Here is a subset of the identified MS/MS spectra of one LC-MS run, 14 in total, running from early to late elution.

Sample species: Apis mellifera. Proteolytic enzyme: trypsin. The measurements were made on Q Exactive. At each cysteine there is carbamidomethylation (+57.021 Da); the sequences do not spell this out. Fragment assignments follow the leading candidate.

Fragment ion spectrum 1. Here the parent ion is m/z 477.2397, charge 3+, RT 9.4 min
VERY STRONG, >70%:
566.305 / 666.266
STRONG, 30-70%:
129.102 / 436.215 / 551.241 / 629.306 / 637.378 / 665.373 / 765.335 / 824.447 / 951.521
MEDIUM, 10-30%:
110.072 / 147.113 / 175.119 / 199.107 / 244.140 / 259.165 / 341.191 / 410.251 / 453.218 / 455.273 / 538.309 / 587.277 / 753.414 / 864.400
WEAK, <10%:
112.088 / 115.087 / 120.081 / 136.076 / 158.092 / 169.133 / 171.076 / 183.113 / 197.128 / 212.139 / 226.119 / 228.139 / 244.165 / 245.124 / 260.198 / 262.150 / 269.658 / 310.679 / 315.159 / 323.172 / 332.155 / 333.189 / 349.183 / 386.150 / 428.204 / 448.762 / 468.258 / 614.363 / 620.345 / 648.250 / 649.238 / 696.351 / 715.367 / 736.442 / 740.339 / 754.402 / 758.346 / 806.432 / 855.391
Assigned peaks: R-NH3 immonium = 112.09 | y1-NH3 = 158.09 | y1 = 175.12 | internal PQ = 226.12 | b2 = 244.14 | y2-NH3 = 245.12 | y2 = 262.15 | internal PPQ = 323.17 | y3-NH3 = 332.16 | b6++ = 333.19 | b3 = 341.19 | y3 = 349.18 | y4 = 436.22 | a5 = 538.31 | y5 = 551.24 | b5 = 566.31 | a6 = 637.38 | y6-H2O = 648.25 | y6-NH3 = 649.24 | b6 = 665.37 | y6 = 666.27 | y7 = 765.34 | y8 = 864.40
Best match: SRPPQVVDDSSSR (confidence 99%)
Explained intensity: 56%

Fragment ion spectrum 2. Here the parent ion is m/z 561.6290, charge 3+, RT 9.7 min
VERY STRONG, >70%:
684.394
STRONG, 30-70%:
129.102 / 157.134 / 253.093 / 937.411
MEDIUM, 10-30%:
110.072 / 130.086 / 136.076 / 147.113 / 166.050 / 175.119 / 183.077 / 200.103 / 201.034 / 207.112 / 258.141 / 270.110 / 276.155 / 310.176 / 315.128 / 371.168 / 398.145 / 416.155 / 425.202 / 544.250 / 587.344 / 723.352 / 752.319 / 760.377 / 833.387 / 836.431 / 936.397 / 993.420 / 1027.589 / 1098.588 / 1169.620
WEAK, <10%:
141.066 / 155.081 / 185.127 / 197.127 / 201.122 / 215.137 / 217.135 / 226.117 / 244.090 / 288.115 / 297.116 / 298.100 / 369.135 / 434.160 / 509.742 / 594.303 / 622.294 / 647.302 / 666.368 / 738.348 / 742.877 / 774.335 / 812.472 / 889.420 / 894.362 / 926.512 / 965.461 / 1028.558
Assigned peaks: y1-H2O = 129.10 | y1-NH3 = 130.09 | y1 = 147.11 | b2-NH3 = 183.08 | b2 = 200.10 | internal ANE = 315.13 | internal PPET = 425.20 | y5 = 587.34 | y6 = 684.39 | b15-NH3++ = 760.38 | y7 = 812.47 | y9 = 1027.59
Best match: AQANEAATNKPPETIK (confidence 90%)
Explained intensity: 30%

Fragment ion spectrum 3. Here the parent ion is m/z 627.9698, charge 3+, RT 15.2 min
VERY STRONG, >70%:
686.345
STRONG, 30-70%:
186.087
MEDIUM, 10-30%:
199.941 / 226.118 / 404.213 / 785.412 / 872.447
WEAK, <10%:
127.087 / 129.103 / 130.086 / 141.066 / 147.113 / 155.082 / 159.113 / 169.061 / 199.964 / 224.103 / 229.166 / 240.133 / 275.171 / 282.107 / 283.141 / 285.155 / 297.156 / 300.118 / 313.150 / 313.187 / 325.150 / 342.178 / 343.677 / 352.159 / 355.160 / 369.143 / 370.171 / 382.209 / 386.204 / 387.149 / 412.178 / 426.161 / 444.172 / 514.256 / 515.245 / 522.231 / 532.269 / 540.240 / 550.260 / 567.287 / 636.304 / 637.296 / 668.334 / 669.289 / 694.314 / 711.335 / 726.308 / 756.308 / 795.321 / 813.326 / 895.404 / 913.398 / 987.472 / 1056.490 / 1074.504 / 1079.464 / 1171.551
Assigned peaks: internal GP-CO = 127.09 | y1-H2O = 129.10 | y1-NH3 = 130.09 | y1 = 147.11 | internal GP = 155.08 | b2-NH3 = 169.06 | b2 = 186.09 | internal PQ = 226.12 | y3 = 275.17 | internal PSD-H2O = 282.11 | internal GPQ = 283.14 | b3 = 285.16 | internal PSD = 300.12 | internal PQS = 313.15 | b4-NH3 = 325.15 | b4 = 342.18 | y7++ = 343.68 | internal PQE = 355.16 | internal GPQS = 370.17 | internal VGPQ = 382.21 | y4-H2O = 386.20 | internal PSDS = 387.15 | y4 = 404.21 | y5-H2O = 514.26 | y5-NH3 = 515.25 | y5 = 532.27 | b6-NH3 = 550.26 | b6 = 567.29 | b7-H2O = 636.30 | b7-NH3 = 637.30 | y7-H2O = 668.33 | y7 = 686.35 | b8-NH3 = 694.31 | b8 = 711.34 | y8 = 785.41 | y9 = 872.45 | y10 = 987.47 | y11-H2O = 1056.49 | y11 = 1074.50 | b12-H2O = 1079.46 | y12 = 1171.55
Best match: ANVGPQSGPSDSVGPQEGAK (confidence 99%)
Explained intensity: 81%

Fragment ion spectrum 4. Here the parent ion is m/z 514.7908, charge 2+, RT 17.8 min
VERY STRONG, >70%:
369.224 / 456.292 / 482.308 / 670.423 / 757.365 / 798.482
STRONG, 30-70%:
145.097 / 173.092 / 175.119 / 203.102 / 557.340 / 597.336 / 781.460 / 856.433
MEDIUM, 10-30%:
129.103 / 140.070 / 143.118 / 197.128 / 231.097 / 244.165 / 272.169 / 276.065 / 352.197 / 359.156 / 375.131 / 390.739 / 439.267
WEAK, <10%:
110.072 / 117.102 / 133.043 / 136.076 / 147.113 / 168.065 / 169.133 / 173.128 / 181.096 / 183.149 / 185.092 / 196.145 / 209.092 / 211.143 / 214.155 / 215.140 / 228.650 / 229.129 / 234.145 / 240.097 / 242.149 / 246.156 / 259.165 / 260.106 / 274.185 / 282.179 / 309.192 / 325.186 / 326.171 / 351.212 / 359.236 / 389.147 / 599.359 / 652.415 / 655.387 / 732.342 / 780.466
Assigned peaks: y1 = 175.12 | internal PL-CO = 183.15 | internal LT-H2O = 197.13 | a2 = 203.10 | internal PL = 211.14 | internal QL-CO = 214.16 | internal LT = 215.14 | y4++ = 228.65 | y2-NH3 = 229.13 | b2 = 231.10 | internal QL = 242.15 | y2 = 246.16 | internal PLA = 282.18 | b3 = 359.16 | y3 = 359.24 | y7-H2O++ = 390.74 | y4-NH3 = 439.27 | y4 = 456.29 | y5 = 557.34 | y6-H2O = 652.42 | y6 = 670.42 | y7-H2O = 780.47 | y7-NH3 = 781.46 | y7 = 798.48
Best match: TEQLTPLAR (confidence 99%)
Explained intensity: 47%
Likely co-fragmented peptide: TAVCDIPPR, charge 2, m/z 514.76; its peaks: b2 = 173.09 | y2 = 272.17 | y3 = 369.22 | y4 = 482.31 | y5 = 597.34 | y6 = 757.37 | y7 = 856.43

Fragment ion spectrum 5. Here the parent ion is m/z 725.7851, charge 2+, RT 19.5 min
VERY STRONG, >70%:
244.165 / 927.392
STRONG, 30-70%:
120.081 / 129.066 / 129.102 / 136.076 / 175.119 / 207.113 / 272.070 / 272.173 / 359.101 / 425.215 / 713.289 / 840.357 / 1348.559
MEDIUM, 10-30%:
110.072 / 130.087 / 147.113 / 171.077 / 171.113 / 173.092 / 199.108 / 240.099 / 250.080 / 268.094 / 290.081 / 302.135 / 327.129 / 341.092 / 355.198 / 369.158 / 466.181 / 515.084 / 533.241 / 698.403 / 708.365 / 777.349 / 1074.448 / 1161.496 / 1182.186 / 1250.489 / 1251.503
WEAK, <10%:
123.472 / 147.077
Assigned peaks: F immonium = 120.08 | y1-H2O = 129.10 | y1-NH3 = 130.09 | Y immonium = 136.08 | y1 = 147.11 | y2 = 244.17 | b2-H2O = 272.07 | b2 = 290.08 | y3-H2O = 355.20 | b3-H2O = 359.10 | y4 = 533.24 | y7 = 840.36 | y8 = 927.39 | y9 = 1074.45 | y10 = 1161.50
Best match: ECSFSGSYCEPK (confidence 99%)
Explained intensity: 47%

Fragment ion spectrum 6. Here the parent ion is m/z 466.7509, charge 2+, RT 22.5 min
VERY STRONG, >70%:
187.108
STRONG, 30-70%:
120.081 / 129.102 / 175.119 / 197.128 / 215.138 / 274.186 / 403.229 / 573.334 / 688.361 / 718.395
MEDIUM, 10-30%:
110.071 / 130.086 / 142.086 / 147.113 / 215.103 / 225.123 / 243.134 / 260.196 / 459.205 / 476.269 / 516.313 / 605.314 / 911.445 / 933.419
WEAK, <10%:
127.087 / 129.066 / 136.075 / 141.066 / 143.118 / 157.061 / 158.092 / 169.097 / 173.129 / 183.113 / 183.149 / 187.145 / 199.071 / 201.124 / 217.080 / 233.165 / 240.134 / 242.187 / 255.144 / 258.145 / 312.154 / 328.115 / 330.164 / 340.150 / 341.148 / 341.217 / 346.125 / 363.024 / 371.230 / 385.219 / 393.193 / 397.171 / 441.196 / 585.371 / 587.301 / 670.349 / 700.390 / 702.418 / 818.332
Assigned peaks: y1-H2O = 129.10 | y1-NH3 = 130.09 | y1 = 147.11 | a2 = 187.11 | b2 = 215.10 | y2-H2O = 242.19 | y2 = 260.20 | internal IES-H2O = 312.15 | internal ESE-H2O = 328.12 | internal IES = 330.16 | internal ESE = 346.13 | y3-H2O = 371.23 | internal IESE = 459.21 | y4 = 476.27 | y5-H2O = 587.30 | y5 = 605.31 | y6-H2O = 700.39 | y6 = 718.40
Best match: DVIESELK (confidence 99%)
Explained intensity: 39%

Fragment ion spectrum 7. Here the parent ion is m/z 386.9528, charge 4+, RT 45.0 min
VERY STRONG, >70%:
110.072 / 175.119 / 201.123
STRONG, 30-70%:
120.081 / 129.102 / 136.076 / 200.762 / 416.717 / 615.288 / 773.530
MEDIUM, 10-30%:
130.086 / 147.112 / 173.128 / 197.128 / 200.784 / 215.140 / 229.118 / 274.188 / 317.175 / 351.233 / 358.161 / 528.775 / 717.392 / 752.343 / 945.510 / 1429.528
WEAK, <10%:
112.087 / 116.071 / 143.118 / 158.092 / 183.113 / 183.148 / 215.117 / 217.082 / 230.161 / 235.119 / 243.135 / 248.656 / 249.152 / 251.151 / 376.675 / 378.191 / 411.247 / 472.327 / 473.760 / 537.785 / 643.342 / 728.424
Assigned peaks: R-NH3 immonium = 112.09 | y1-NH3 = 158.09 | y1 = 175.12 | a2 = 201.12 | b2 = 229.12 | y3++ = 230.16 | b3 = 358.16 | y6++ = 416.72 | y8-H2O++ = 528.78 | y8++ = 537.79 | y7 = 945.51
Best match: DLELELDEEKRR (confidence 99%)
Explained intensity: 28%

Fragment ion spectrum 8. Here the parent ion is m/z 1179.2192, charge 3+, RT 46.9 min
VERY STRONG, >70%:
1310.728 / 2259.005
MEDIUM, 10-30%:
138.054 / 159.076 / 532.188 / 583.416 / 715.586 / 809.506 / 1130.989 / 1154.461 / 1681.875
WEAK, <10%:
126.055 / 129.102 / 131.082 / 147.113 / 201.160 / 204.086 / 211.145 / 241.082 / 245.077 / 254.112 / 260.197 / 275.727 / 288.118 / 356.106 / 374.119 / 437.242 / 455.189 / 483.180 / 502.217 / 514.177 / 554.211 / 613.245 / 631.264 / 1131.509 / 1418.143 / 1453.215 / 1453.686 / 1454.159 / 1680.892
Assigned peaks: y1-H2O = 129.10 | a2 = 131.08 | y1 = 147.11 | b2 = 159.08 | internal PL = 211.15 | internal ED = 245.08 | y2 = 260.20 | b3 = 288.12 | internal EED-H2O = 356.11 | internal EED = 374.12 | internal PEPL = 437.24 | internal DTEH = 483.18 | internal PSSET = 502.22 | b5-H2O = 514.18 | b5 = 532.19 | y5 = 583.42 | b6-H2O = 613.25 | b6 = 631.26 | y7 = 809.51 | y12 = 1310.73 | y28++ = 1453.22 | y16 = 1680.89
Best match: SAEEDVAGSEQQADTEHAPSSVPSSETPEPLIIK (confidence 90%)
Explained intensity: 54%

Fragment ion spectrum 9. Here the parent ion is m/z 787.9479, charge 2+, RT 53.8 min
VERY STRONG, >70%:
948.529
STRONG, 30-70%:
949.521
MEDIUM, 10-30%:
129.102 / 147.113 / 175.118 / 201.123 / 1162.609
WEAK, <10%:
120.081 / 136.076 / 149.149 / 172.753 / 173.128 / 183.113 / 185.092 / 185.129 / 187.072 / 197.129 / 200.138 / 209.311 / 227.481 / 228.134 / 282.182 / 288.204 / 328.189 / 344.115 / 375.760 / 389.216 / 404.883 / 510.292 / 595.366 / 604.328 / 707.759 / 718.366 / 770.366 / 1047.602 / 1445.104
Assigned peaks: a2 = 173.13 | y1 = 175.12 | b2-H2O = 183.11 | internal PS = 185.09 | internal VP = 197.13 | b2 = 201.12 | b3-H2O = 282.18 | y2 = 288.20 | internal VLD = 328.19 | b5-H2O = 510.29 | y9 = 948.53 | y10 = 1047.60 | y11 = 1162.61
Best match: VTVLDVPSPPQGPLR (confidence 90%)
Explained intensity: 51%

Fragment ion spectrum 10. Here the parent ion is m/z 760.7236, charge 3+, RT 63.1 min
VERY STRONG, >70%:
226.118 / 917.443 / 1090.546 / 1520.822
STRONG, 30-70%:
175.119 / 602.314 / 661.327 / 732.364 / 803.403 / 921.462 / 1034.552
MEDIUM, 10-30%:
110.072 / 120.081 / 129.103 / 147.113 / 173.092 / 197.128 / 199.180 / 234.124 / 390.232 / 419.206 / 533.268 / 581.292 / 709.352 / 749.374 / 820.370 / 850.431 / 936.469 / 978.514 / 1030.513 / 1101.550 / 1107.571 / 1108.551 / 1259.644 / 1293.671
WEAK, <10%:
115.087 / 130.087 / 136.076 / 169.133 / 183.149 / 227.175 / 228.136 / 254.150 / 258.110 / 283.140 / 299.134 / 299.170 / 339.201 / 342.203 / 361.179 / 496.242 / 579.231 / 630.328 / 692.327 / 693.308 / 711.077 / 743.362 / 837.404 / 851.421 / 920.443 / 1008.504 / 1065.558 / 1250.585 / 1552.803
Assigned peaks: H immonium = 110.07 | internal AT = 173.09 | y1 = 175.12 | internal QV = 228.14 | internal QVA = 299.17 | y3 = 361.18 | b7++ = 419.21 | y5 = 533.27 | b5-NH3 = 579.23 | b11-H2O++ = 581.29 | y6 = 661.33 | b6-NH3 = 692.33 | b6 = 709.35 | y7 = 732.36 | y8 = 803.40 | b7-NH3 = 820.37 | b7 = 837.40 | y9 = 917.44 | b8 = 936.47 | y10 = 1030.51 | b10-H2O = 1090.55 | y11 = 1101.55 | b10 = 1108.55
Best match: QAMHQLQVATAALNAAQATADR (confidence 99%)
Explained intensity: 44%
Likely co-fragmented peptide: NFPQIATFPDVGSK, charge 2, m/z 760.89; its peaks: y1 = 147.11 | y4 = 390.23 | y6 = 602.31 | y8 = 850.43 | y9 = 921.46 | y10 = 1034.55

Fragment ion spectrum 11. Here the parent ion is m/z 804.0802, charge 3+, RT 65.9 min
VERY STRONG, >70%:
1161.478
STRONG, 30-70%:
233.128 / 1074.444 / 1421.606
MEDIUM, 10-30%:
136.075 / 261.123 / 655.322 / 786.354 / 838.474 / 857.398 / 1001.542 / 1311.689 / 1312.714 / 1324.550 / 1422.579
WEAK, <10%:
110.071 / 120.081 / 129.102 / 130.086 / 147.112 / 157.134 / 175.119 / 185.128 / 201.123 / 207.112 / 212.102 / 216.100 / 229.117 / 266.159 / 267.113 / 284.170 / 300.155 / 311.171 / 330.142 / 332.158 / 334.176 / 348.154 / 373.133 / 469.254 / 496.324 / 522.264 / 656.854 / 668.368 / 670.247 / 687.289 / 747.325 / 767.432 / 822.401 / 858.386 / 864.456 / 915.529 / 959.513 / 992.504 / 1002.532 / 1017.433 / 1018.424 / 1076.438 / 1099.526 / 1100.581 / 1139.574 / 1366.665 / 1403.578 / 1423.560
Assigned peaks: H immonium = 110.07 | y1-H2O = 129.10 | y1-NH3 = 130.09 | Y immonium = 136.08 | y1 = 147.11 | a2 = 201.12 | b2 = 229.12 | y2-H2O = 266.16 | y2 = 284.17 | b3 = 300.16 | y4 = 496.32 | y6 = 668.37 | y7 = 767.43 | y8 = 838.47 | y9 = 1001.54 | b10 = 1099.53 | y12 = 1311.69
Best match: IDAIDEQTNVPNVYAVGDVLHK (confidence 90%)
Explained intensity: 21%

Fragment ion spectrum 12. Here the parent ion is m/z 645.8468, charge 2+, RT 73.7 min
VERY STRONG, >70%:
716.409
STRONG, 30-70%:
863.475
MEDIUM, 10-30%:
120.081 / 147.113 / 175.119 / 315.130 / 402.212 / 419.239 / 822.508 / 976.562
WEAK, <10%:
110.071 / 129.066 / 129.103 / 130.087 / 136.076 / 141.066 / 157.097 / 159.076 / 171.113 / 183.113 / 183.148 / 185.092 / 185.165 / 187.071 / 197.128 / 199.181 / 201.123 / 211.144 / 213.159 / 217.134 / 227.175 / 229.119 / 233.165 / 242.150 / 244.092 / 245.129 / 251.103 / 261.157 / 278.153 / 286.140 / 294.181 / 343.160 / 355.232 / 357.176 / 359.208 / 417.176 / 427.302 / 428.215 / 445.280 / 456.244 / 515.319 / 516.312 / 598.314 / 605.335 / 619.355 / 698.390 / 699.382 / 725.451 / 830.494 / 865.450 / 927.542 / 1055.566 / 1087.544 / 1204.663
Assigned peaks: F immonium = 120.08 | internal PS-CO = 157.10 | a2 = 159.08 | y1 = 175.12 | internal SI-H2O = 183.11 | internal IP-CO = 183.15 | internal PS = 185.09 | b2 = 187.07 | internal SI = 201.12 | internal IP = 211.14 | internal FP-CO = 217.13 | internal QL = 242.15 | internal DQ = 244.09 | internal FP = 245.13 | b3 = 315.13 | internal DQL = 357.18 | y3-NH3 = 402.21 | y3 = 419.24 | b4 = 428.22 | y5 = 619.36 | y6-NH3 = 699.38 | y6 = 716.41 | y7 = 863.48 | y8 = 976.56
Best match: ADQLFPSIPFR (confidence 99%)
Explained intensity: 61%

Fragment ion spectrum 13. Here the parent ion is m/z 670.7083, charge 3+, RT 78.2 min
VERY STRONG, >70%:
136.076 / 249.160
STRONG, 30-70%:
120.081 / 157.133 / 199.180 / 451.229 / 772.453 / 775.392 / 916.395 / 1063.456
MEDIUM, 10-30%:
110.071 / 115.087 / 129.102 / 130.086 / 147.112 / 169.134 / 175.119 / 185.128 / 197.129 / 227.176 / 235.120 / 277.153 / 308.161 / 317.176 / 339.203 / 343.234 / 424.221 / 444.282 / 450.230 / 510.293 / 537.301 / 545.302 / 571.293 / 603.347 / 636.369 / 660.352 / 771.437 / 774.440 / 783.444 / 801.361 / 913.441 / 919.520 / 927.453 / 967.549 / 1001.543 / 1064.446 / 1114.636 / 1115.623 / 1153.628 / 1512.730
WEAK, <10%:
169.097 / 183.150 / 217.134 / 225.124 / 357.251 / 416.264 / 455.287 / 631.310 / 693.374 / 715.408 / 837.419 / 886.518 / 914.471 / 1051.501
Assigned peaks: H immonium = 110.07 | F immonium = 120.08 | y1-H2O = 129.10 | y1-NH3 = 130.09 | Y immonium = 136.08 | y1 = 147.11 | a2 = 199.18 | b2 = 227.18 | y3-H2O = 317.18 | internal LPQ = 339.20 | internal PQLYE = 631.31 | y7 = 772.45 | y8 = 919.52 | y10 = 1153.63
Best match: LLPQLYEPHFPLNITSK (confidence 90%)
Explained intensity: 33%

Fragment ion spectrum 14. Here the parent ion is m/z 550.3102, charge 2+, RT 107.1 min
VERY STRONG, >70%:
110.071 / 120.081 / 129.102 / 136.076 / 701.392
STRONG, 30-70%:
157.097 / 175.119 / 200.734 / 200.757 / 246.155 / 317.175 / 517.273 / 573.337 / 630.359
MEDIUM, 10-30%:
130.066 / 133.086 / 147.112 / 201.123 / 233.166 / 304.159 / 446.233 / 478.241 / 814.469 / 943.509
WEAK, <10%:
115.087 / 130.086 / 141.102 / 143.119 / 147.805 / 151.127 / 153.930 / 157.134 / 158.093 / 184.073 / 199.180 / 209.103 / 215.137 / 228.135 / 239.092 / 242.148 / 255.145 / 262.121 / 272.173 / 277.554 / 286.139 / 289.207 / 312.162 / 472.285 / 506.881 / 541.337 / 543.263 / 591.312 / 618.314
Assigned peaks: a2 = 129.10 | b2 = 157.10 | y1-NH3 = 158.09 | y1 = 175.12 | y2 = 246.16 | b3 = 286.14 | y4 = 446.23 | y5 = 517.27 | y6 = 630.36 | y7 = 701.39 | y8 = 814.47 | y9 = 943.51
Best match: GVELALAAEAR (confidence 99%)
Explained intensity: 38%